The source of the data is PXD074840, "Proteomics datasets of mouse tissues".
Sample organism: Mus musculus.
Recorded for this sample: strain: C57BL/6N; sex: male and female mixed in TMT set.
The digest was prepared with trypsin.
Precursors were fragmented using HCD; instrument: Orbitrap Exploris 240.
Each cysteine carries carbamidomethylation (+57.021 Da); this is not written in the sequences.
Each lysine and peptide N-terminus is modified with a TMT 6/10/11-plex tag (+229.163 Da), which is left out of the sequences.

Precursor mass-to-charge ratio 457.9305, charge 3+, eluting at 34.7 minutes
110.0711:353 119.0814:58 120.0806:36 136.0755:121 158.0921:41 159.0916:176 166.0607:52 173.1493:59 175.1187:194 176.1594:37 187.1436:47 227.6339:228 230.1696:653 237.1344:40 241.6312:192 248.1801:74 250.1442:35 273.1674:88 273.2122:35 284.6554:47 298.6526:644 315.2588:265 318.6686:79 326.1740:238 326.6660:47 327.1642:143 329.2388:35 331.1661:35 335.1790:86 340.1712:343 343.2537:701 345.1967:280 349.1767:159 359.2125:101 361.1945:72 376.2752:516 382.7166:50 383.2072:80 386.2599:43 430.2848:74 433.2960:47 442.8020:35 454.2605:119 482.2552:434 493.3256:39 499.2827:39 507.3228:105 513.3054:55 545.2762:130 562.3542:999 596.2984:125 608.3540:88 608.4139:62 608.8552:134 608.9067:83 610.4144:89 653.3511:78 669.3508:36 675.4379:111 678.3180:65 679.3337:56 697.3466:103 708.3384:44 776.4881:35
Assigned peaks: [(376.2752, "y_1"), (562.3542, "y_2"), (675.4379, "y_3"), (776.4881, "y_4"), (345.1967, "b_1"), (482.2552, "b_2"), (241.6312, "b_2++"), (596.2984, "b_3"), (298.6526, "b_3++"), (697.3466, "b_4"), (349.1767, "b_4++"), (273.1674, "y_2-NH3++"), (679.3337, "b_4-H2O"), (340.1712, "b_4-H2O++"), (454.2605, "a_2"), (669.3508, "a_4"), (110.0711, "immonium H"), (159.0916, "immonium W"), (230.1696, "cleaved tag")]
Putative peptide: DHNTIWK
Estimated probability: 0.99
Modified residues: only the fixed ones
Calculated mass: 1370.7712 Da
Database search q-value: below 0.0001
From protein: D-amino-acid oxidase (Dao, P18894)
Residues: 253-259
Species: Mus musculus
Residues the ladder does not order: none